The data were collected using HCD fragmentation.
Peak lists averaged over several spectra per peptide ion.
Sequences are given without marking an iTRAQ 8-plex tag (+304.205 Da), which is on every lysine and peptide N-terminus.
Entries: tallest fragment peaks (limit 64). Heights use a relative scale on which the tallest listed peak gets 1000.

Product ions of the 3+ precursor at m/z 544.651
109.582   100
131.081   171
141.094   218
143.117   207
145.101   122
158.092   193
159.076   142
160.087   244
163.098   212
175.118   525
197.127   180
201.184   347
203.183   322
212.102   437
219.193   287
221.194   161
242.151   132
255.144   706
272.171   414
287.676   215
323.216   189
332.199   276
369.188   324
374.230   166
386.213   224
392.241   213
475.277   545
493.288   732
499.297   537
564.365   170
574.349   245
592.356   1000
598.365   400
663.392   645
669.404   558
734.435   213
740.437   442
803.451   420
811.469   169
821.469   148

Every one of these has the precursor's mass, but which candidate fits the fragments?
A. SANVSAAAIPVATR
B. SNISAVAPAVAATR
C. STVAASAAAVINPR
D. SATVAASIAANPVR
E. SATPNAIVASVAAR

C: STVAASAAAVINPR.

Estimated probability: 0.99
Fragment matches: 592.356 (b3), 493.288 (b2), 255.144 (y2-NH3), 663.392 (b4), 669.404 (y6), 475.277 (b2-H2O), 499.297 (y4), 175.118 (y1), 740.437 (y7), 212.102 (int NP), 803.451 (b6-H2O), 272.171 (y2), 598.365 (y5), 369.188 (y3-NH3), 574.349 (b3-H2O), 386.213 (y3), 734.435 (b5), 392.241 (b1), 158.092 (y1-NH3), 131.081 (int AS-CO), 564.365 (a3), 811.469 (y8), 821.469 (b6), 159.076 (int AS), 242.151 (int VAA)